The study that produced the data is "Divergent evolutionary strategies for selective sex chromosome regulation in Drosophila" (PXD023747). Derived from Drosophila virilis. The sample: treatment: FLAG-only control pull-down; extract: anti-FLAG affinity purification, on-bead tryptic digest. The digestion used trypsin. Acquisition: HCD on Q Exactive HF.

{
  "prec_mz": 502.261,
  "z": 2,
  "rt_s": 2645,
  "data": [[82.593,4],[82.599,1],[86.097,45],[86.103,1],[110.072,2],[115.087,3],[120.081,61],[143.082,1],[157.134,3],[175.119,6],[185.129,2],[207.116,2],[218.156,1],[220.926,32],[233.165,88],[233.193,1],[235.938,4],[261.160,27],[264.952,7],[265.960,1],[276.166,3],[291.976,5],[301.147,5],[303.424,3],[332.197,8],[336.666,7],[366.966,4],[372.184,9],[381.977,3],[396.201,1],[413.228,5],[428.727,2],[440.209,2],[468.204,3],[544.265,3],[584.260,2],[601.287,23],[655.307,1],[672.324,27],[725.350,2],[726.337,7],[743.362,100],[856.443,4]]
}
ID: FIAAGMHTR
How sure: 99%
Alternative assignments: none close
Mods: none
Molecular formula: C44H70N14O11S
Monoisotopic mass: 1002.5069 Da
Backbone bonds with an ion: 8 of 8
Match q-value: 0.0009
From protein: Nuclear nucleic acid-binding protein C1D (Dvir\GJ18423, B4MCF6)
Protein positions: 126-134
Observed mass: 1002.507 Da
Identified fragments: y1 +R at 175.119, y2 +T at 276.166, y3 +H at 413.228, y4 +M at 544.265, y5 +G at 601.287, y5++ at 301.147, y6 +A at 672.324, y6++ at 336.666, y7 +A at 743.362, y7++ at 372.184, y8 +I at 856.443, y8++ at 428.727, b2 +FI at 261.160, b3 +A at 332.197, y3-NH3 at 396.201, y5-NH3 at 584.260, y7-H2O at 725.350, y7-NH3 at 726.337, a2 at 233.165, int. AA-CO at 115.087, int. AA at 143.082, int. IA-CO at 157.134, int. IA at 185.129, imm L/I at 86.097, imm H at 110.072, imm F at 120.081